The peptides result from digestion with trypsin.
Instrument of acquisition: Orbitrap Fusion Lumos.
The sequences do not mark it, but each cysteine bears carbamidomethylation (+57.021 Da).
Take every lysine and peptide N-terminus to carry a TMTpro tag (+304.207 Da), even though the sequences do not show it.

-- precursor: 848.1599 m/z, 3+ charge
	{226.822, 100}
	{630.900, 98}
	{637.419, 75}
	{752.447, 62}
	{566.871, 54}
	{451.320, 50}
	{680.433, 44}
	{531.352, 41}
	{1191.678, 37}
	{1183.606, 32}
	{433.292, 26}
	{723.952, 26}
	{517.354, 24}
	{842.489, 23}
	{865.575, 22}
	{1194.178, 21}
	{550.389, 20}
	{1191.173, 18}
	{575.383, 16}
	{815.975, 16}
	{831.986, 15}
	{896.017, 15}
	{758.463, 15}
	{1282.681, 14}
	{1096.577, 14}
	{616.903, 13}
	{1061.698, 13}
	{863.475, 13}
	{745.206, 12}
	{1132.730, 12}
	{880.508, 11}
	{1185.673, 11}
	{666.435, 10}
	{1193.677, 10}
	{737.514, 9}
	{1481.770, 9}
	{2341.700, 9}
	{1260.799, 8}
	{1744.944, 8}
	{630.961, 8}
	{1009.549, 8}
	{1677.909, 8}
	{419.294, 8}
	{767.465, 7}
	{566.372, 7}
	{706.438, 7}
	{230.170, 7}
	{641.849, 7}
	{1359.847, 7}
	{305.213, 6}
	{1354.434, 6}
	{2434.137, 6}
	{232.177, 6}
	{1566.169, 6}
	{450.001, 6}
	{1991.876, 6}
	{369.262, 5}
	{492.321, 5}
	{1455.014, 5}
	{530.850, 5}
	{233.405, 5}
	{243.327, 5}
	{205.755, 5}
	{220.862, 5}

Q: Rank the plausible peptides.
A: KQPVAQVSSEQN[+0.9840]SVK [99%]

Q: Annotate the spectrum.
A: 451.320 y(1), 550.389 y(2), 637.419 y(3), 752.447 y(4), 880.508 y(5), 1009.549 y(6), 1096.577 y(7), 1183.606 y(8), 1282.681 y(9), 641.849 y(9)++, 1481.770 y(11), 1677.909 y(13), 737.514 b(1), 369.262 b(1)++, 865.575 b(2), 433.292 b(2)++, 1061.698 b(4), 531.352 b(4)++, 1132.730 b(5), 566.871 b(5)++, 1260.799 b(6), 630.900 b(6)++, 680.433 b(7)++, 723.952 b(8)++, 767.465 b(9)++, 831.986 b(10)++, 896.017 b(11)++, 863.475 y(5)-NH3, 758.463 b(9)-H2O++, 842.489 prec-NH3+++, 305.213 tag ion

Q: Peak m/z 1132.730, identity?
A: At m/z 1132.730: b(5), corresponding to the first 5 residues (KQPVA), charge 1+.

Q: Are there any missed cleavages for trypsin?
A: The number of missed sites is 1: after K1.

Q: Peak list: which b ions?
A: b1, b2, b4, b5, b6, b7, b8, b9, b10 and b11.